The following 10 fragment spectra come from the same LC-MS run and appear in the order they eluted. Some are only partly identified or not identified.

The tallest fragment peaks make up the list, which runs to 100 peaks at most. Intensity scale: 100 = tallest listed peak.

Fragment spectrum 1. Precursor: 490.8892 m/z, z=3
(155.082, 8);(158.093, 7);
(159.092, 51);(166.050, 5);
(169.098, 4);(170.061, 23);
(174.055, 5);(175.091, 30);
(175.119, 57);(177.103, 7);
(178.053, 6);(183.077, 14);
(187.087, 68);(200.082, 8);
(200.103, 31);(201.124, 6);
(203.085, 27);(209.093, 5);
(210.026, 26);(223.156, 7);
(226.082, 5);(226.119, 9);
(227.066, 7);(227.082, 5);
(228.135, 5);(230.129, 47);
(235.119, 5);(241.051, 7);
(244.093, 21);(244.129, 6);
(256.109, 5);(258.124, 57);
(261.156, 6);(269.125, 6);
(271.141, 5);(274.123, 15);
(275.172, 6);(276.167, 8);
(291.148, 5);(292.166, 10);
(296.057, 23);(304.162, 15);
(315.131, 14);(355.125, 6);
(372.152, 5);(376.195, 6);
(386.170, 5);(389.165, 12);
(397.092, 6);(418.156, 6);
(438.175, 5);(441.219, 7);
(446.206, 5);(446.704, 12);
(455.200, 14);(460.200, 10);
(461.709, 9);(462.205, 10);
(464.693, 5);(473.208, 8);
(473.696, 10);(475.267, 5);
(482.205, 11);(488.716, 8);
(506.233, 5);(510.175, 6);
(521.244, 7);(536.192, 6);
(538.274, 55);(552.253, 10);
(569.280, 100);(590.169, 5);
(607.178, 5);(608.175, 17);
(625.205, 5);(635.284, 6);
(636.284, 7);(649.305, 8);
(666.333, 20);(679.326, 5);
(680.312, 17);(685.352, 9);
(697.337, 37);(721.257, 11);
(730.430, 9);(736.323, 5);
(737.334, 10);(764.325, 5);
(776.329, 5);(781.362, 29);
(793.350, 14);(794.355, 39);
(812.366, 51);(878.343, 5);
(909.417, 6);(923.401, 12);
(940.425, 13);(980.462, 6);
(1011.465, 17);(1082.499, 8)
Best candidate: AWMAAQDQQHER 75%
Ions assigned:
ion	m/z
y1-NH3	158.093
immonium W	159.092
internal MA-CO	175.091
y1	175.119
internal AQ	200.103
internal MA	203.085
a2	230.129
internal QD	244.093
b2	258.124
internal AAQ	271.141
internal MAA	274.123
y2	304.162
internal AQD	315.131
internal QDQ	372.152
internal AAQD	386.170
b3	389.165
y3	441.219
b4	460.200
y7-H2O++	461.709
y7-NH3++	462.205
y8++	506.233
y4-NH3	552.253
y4	569.280
y5-H2O	679.326
y5-NH3	680.312
y5	697.337
y6-H2O	794.355
y6	812.366
y7-NH3	923.401
y7	940.425
y8	1011.465
y9	1082.499

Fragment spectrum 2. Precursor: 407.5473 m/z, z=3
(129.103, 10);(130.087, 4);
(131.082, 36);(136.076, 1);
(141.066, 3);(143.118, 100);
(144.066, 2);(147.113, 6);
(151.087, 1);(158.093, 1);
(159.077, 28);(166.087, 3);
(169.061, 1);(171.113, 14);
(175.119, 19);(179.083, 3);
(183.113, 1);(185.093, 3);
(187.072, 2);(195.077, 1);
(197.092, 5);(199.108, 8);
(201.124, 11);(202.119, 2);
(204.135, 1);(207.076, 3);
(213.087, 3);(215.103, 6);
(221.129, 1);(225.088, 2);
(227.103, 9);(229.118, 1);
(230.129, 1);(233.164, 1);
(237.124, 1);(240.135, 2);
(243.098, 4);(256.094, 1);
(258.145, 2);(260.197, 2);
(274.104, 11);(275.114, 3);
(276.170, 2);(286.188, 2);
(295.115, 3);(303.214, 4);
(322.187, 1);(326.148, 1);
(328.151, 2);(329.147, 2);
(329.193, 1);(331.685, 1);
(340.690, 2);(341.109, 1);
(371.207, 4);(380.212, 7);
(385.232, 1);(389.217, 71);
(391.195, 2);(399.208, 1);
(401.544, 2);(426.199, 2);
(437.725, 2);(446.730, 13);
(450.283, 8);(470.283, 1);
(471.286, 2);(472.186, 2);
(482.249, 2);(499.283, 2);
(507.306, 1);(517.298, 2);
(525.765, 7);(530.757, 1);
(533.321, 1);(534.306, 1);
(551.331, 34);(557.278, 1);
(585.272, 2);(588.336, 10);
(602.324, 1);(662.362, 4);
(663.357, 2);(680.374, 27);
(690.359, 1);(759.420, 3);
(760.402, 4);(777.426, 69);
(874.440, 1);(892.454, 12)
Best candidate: GLSADPETFKR 99%
Modifications: none; Explained intensity: 83%
Ions assigned:
ion	m/z
internal SA-CO	131.082
internal SA-H2O	141.066
a2	143.118
y1-NH3	158.093
internal SA	159.077
b2	171.113
y1	175.119
internal LS-H2O	183.113
internal DP-CO	185.093
internal AD	187.072
internal PE-CO	199.108
internal LS	201.124
internal DP	213.087
internal PE	227.103
b3-H2O	240.135
internal SAD-H2O	256.094
b3	258.145
internal SAD	274.104
y4++	276.170
y2-NH3	286.188
y2	303.214
internal PET	328.151
y5-H2O++	331.685
y5++	340.690
y6-H2O++	380.212
y6++	389.217
precursor-H2O+++	401.544
b5-H2O	426.199
y7-H2O++	437.725
y7++	446.730
y3	450.283
y8++	482.249
y9++	525.765
y4-H2O	533.321
y4-NH3	534.306
y4	551.331
y5-H2O	662.362
y5	680.374
y6-H2O	759.420
y6-NH3	760.402
y6	777.426
y7-H2O	874.440
y7	892.454

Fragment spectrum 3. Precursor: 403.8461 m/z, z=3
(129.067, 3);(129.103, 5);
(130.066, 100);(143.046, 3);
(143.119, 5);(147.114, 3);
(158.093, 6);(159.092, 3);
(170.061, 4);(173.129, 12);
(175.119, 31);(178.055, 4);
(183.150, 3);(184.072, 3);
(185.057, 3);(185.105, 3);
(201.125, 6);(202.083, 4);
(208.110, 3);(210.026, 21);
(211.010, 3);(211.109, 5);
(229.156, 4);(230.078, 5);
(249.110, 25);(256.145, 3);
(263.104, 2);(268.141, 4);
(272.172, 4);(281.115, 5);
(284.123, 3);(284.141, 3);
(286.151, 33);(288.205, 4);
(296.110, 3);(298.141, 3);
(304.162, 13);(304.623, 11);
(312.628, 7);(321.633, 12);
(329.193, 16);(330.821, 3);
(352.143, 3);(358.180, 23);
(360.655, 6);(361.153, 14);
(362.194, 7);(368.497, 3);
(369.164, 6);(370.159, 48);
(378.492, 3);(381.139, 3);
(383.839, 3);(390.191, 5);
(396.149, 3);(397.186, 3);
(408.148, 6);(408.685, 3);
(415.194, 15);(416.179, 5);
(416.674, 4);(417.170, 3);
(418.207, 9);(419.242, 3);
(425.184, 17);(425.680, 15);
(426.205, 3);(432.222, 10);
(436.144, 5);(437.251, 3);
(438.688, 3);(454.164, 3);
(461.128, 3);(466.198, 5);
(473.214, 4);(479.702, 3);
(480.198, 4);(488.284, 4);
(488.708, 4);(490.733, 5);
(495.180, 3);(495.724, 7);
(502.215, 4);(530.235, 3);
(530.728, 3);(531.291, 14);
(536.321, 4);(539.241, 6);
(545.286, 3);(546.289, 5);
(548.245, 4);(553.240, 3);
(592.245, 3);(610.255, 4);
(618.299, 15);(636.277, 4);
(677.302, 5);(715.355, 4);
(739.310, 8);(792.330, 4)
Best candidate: none found

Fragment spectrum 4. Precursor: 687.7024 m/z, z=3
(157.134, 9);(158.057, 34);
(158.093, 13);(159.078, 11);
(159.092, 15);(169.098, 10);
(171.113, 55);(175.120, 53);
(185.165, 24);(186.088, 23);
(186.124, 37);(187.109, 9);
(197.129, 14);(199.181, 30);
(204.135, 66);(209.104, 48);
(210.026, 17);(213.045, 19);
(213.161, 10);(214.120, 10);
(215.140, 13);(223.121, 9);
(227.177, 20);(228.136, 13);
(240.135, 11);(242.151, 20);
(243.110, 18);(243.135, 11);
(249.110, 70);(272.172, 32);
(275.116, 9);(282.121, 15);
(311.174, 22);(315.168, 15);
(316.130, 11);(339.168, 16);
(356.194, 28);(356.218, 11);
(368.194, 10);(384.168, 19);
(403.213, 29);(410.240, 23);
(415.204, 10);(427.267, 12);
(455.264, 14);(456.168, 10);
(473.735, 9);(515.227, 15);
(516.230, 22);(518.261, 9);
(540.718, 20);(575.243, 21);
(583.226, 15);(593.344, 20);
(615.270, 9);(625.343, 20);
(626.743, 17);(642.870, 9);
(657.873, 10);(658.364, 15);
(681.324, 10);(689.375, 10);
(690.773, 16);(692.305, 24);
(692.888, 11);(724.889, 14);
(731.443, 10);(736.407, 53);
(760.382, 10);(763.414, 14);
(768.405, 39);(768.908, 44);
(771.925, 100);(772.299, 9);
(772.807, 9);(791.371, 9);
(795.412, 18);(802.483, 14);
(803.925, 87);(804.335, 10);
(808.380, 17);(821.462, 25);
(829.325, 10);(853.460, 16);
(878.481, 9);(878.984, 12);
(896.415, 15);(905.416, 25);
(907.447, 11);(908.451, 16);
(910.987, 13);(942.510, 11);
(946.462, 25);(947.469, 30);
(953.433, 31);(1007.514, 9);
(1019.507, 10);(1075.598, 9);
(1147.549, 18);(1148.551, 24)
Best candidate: LGANVASAQGPTGLGK(+57.02)YLMR 65%
Ions assigned:
ion	m/z
y1-NH3	158.093
b2	171.113
y1	175.120
internal GLG	228.136
b3	242.151
internal GAN	243.110
b4-NH3	339.168
b4	356.194
a5	427.267
b5	455.264
y11++	625.343
y12++	689.375
y13++	724.889
y14++	768.405
y14++ 13C	768.908
y15++	803.925
y16++	853.460
b18++	878.481
b18++ 13C	878.984

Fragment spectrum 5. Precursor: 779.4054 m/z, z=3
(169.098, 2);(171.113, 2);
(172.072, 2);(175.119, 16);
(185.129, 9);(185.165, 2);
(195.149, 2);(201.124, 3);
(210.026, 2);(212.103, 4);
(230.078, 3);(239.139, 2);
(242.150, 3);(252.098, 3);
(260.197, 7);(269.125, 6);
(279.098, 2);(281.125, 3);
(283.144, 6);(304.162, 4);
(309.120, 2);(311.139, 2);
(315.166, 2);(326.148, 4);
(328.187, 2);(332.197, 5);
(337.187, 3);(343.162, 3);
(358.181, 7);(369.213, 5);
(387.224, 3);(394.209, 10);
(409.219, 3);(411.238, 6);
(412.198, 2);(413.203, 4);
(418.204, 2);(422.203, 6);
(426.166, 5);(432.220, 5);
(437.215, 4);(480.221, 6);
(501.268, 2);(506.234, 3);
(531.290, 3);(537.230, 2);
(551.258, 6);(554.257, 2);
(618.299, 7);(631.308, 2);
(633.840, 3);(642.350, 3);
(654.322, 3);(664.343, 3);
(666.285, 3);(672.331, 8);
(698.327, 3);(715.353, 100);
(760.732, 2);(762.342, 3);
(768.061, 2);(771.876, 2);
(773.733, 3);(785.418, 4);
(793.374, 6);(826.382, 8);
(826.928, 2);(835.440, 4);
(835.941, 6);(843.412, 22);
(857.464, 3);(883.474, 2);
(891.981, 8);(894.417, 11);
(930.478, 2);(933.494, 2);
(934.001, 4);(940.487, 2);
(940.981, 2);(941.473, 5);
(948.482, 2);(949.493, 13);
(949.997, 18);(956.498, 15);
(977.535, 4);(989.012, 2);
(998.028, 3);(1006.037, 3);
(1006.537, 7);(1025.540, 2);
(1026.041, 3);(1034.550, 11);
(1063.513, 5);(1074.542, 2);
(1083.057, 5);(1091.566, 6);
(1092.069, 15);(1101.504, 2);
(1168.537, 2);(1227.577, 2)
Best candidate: GPNGLDLN(+0.98)KLKNDIQPWQER 50%; else GPNGLDLNKLKN(+0.98)DIQPWQER 30%
The doubt is over which residue is modified.
Ions assigned (top candidate):
ion	m/z
internal GL	171.113
internal NG	172.072
y1	175.119
internal PN	212.103
internal ND	230.078
internal IQ	242.150
b3-NH3	252.098
b3	269.125
y2	304.162
b4-NH3	309.120
b4	326.148
internal NDI	343.162
y5++	358.181
internal QPW	412.198
y6-H2O++	413.203
y3	432.220
b6-NH3	537.230
b6	554.257
y4	618.299
y5-NH3	698.327
y5	715.353
precursor-NH3+++	773.733
y6-NH3	826.382
y13-NH3++	826.928
y13++	835.440
y13++ 13C	835.941
y6	843.412
y14-NH3++	883.474
y14++	891.981
y15-H2O++	940.487
y15-NH3++	940.981
y15++	949.493
y15++ 13C	949.997
y7	956.498
y16++	1006.037
y17-H2O++	1025.540
y17-NH3++	1026.041
y17++	1034.550
y18-NH3++	1083.057
y18++	1091.566
y9-NH3	1168.537

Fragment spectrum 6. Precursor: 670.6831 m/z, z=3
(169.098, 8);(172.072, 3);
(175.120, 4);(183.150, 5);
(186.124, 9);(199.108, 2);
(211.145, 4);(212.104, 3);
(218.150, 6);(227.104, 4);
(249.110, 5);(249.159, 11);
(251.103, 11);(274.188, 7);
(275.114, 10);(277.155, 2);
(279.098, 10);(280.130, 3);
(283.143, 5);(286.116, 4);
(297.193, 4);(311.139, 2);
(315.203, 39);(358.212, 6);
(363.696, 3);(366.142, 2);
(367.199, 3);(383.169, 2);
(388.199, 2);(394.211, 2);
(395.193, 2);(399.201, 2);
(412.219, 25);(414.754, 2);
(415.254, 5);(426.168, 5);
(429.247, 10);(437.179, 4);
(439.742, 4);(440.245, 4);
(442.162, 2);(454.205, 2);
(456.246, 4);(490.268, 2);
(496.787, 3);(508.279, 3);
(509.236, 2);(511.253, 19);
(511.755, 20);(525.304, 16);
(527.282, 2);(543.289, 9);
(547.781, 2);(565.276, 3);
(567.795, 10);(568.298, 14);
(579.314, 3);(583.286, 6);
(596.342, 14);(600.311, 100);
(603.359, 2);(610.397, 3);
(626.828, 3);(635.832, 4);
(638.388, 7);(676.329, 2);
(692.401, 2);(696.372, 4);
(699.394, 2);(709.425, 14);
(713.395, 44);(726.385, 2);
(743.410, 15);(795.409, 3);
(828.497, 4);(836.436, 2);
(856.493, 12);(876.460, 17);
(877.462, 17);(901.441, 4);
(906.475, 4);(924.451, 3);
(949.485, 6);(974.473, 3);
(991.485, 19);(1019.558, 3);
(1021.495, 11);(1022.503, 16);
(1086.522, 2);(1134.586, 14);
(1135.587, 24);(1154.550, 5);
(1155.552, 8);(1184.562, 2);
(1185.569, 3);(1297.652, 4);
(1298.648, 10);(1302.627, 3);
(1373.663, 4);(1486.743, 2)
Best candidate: IPEK(+57.02)LAFYDYIGNNPAK 65%; else IPE(+57.02)KLAFYDYIGNNPAK 10%
The doubt is over which residue is modified.
Ions assigned (top candidate):
ion	m/z
internal PA	169.098
internal GN	172.072
a2	183.150
internal PE-CO	199.108
b2	211.145
internal NP	212.104
y2	218.150
internal PE	227.104
internal YI-CO	249.159
internal YD-CO	251.103
internal YI	277.155
internal YD	279.098
internal FY-CO	283.143
internal GNN	286.116
y3-H2O	297.193
internal FY	311.139
y3	315.203
internal GNNP	383.169
internal IGNN	399.201
y4-NH3	412.219
internal FYD	426.168
y4	429.247
internal YDY	442.162
b4-NH3	508.279
b4	525.304
y5	543.289
b9++	567.795
y6-NH3	583.286
internal PEK(+57.02)LA	596.342
y6	600.311
a5	610.397
b5	638.388
b6-NH3	692.401
y7-NH3	696.372
b6	709.425
y7	713.395
internal PEK(+57.02)LAF	743.410
a7	828.497
b7	856.493
y8	876.460
y8 13C	877.462
y9	991.485
b8	1019.558
b9	1134.586
y10	1154.550
b10	1297.652

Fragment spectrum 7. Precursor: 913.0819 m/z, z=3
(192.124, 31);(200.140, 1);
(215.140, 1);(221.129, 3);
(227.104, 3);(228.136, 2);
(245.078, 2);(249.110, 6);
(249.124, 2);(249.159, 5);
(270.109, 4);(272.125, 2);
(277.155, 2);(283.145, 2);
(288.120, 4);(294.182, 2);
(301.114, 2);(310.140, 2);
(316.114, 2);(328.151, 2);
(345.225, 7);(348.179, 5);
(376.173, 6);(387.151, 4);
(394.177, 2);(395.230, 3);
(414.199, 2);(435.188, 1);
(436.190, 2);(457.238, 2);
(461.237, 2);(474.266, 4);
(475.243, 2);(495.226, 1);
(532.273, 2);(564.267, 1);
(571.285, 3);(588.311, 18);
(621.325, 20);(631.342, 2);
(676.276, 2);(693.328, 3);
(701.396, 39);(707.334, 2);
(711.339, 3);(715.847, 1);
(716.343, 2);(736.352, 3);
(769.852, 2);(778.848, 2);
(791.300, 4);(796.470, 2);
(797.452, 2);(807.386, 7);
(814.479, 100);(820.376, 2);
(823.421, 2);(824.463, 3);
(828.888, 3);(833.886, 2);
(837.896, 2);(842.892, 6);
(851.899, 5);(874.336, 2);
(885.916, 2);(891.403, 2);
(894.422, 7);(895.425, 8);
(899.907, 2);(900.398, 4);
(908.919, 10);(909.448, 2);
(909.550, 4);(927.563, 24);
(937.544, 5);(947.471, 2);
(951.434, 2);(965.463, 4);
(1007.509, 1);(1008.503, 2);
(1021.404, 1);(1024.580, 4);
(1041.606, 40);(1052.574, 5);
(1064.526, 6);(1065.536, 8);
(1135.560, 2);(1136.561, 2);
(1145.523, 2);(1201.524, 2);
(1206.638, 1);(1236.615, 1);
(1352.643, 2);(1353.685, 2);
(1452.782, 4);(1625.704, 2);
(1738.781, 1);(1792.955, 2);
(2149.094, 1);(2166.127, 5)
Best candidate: YLTGEFPGDYGWDTAGLSADPETFK 90%
Modifications: none; Explained intensity: 14%
Ions assigned:
ion	m/z
a2	249.159
b2	277.155
y2	294.182
y3	395.230
b5	564.267
y5	621.325
b6-H2O	693.328
b6	711.339
y6	736.352
y7	807.386
y8	894.422
y9	1007.509
y9 13C	1008.503
y10	1064.526
y10 13C	1065.536
y11	1135.560
y11 13C	1136.561
y12	1236.615

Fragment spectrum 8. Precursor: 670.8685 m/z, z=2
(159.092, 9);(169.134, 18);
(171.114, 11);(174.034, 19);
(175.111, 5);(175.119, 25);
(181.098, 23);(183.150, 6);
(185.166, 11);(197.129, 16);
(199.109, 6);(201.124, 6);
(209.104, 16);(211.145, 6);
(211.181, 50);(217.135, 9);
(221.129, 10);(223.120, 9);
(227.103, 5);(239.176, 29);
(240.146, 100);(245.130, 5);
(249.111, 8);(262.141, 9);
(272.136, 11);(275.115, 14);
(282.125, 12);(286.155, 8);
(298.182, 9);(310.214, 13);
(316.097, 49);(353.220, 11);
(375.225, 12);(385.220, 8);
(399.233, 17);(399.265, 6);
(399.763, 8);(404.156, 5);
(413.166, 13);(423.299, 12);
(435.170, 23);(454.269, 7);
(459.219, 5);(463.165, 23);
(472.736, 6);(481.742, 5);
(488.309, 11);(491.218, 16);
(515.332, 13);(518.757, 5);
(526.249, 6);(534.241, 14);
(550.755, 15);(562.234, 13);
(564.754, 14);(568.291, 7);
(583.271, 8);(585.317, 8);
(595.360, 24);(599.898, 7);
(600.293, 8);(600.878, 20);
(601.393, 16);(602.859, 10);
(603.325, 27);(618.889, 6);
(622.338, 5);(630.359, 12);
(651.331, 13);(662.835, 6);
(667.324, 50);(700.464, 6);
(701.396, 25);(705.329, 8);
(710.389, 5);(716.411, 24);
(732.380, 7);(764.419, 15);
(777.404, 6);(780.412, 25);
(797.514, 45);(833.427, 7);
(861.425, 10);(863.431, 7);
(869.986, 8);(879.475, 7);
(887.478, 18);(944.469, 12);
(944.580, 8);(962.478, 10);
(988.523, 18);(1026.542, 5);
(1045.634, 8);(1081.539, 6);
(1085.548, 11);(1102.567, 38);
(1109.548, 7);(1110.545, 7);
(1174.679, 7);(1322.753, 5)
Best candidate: (+26.02)-VLNTWADIINR 80%
Ions assigned:
ion	m/z
immonium W	159.092
y1	175.119
a2	211.181
b2	239.176
y2-NH3	272.136
b3	353.220
y3-NH3	385.220
b4	454.269
y4	515.332
b5-H2O	622.338
y5	630.359
y6	701.396
y7	887.478
y8	988.523
y9-NH3	1085.548
y9	1102.567

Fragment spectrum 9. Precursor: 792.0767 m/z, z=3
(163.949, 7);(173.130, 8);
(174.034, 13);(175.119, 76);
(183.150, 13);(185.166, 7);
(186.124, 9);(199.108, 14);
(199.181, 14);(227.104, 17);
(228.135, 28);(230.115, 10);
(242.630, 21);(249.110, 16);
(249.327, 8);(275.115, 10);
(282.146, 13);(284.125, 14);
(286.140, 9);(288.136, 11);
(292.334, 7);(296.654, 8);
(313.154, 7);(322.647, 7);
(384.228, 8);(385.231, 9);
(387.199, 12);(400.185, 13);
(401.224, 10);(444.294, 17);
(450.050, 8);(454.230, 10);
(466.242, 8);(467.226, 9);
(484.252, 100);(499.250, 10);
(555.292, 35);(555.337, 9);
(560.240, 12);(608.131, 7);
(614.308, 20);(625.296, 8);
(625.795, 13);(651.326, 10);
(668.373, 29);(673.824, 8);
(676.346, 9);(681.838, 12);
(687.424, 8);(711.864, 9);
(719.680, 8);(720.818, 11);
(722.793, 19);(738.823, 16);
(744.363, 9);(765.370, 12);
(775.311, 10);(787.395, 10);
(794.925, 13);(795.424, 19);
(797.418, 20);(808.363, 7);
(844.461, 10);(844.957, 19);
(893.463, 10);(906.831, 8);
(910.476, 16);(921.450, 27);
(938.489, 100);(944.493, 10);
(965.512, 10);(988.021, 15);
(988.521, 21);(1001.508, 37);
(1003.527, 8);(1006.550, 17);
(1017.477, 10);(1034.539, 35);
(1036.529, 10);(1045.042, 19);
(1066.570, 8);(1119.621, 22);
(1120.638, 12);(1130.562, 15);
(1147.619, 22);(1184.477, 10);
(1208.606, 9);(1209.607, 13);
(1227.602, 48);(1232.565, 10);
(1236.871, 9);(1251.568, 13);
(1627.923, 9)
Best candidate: not identified

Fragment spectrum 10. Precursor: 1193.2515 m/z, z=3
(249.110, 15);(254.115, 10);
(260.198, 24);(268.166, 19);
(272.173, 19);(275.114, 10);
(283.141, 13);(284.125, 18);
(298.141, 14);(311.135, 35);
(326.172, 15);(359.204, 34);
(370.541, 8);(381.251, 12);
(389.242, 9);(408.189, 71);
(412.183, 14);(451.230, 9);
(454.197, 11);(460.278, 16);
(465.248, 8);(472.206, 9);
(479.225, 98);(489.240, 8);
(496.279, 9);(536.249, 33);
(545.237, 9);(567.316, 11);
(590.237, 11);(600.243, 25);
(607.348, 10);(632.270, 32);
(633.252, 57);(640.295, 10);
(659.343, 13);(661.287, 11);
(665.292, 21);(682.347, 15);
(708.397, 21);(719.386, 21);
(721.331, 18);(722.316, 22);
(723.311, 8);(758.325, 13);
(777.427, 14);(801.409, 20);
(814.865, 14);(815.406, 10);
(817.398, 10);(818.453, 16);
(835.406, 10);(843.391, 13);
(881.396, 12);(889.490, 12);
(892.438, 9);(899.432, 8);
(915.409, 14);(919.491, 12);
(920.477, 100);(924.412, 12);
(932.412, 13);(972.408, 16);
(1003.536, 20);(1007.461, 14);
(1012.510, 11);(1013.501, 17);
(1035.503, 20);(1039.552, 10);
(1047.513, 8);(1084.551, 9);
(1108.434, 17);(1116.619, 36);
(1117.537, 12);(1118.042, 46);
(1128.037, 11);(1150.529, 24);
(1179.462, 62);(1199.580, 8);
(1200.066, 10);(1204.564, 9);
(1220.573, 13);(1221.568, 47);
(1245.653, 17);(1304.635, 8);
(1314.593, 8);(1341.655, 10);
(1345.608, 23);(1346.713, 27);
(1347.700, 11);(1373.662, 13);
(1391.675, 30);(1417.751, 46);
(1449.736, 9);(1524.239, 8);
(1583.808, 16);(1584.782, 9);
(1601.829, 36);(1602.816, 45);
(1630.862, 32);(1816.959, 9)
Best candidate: VN(+0.98)GGPLGEGLDKLYPGGSFDPLGLADDPDTFAELK selected as M+2 90%
Modifications: deamidation on N2; Explained intensity: 28%; Taxon: Chlamydomonas reinhardtii
Ions assigned:
ion	m/z
b3-H2O	254.115
y2	260.198
internal GPL	268.166
b4-H2O	311.135
internal DPL	326.172
internal PLGL	381.251
y3	389.242
b5-H2O	408.189
y4	460.278
internal PLGEGL	567.316
y5	607.348
internal PDTFAE	661.287
y6	708.397
y15++	801.409
y8	920.477
y9	1035.503
y10	1150.529
y11	1221.568
y13-H2O	1373.662
y13	1391.675
y15-H2O	1583.808
y15-NH3	1584.782

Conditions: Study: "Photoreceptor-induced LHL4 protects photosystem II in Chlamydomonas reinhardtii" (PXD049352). Origin (species): Chlamydomonas reinhardtii. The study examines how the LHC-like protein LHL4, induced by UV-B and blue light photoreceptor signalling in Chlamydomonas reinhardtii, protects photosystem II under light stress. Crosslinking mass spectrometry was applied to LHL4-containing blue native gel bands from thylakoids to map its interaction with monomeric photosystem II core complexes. Proteins were subjected to digestion with trypsin. The instrument used was Orbitrap Exploris 480.